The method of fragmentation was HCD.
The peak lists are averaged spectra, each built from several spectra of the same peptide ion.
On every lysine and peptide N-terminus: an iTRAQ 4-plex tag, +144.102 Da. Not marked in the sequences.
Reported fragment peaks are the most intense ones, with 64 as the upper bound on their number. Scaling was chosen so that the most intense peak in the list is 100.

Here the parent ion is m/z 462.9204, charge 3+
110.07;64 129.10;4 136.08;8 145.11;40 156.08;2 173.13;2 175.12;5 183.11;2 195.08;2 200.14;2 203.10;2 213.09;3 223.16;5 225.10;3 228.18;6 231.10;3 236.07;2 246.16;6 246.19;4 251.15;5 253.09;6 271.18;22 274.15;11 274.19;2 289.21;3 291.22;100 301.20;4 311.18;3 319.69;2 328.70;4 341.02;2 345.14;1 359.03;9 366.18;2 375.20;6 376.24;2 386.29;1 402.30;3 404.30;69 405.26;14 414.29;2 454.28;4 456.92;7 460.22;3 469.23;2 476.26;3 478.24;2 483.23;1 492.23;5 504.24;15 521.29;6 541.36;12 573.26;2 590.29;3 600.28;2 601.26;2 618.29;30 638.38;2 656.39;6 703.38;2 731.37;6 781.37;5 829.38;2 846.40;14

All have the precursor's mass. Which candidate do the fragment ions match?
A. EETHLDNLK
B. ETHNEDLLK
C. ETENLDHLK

Answer C: ETENLDHLK. Matched fragment ions of the b and y series: 5 for A, 5 for B and 13 for C.

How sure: confident, 99%
Labelled peaks:
mz,ion
291.22,y(1)
404.30,y(2)
110.07,immonium H
145.11,intact tag
618.29,b(4)
271.18,y(3)++
504.24,b(3)
846.40,b(6)
541.36,y(3)
274.15,b(1)
456.92,precursor-H2O+++
246.16,a(1)
253.09,int DH
375.20,b(2)
656.39,y(4)
731.37,b(5)
492.23,b(7)++
223.16,int HL-CO
251.15,int HL
328.70,y(4)++
225.10,int DH-CO
590.29,a(4)
231.10,int TE
213.09,int TE-H2O
366.18,int LDH
319.69,y(4)-H2O++
203.10,int TE-CO
829.38,b(6)-NH3
600.28,b(4)-H2O
274.19,y(1)-NH3
638.38,y(4)-H2O
376.24,y(5)-H2O++
601.26,b(4)-NH3
703.38,a(5)
483.23,b(7)-H2O++
345.14,int TEN
386.29,y(2)-H2O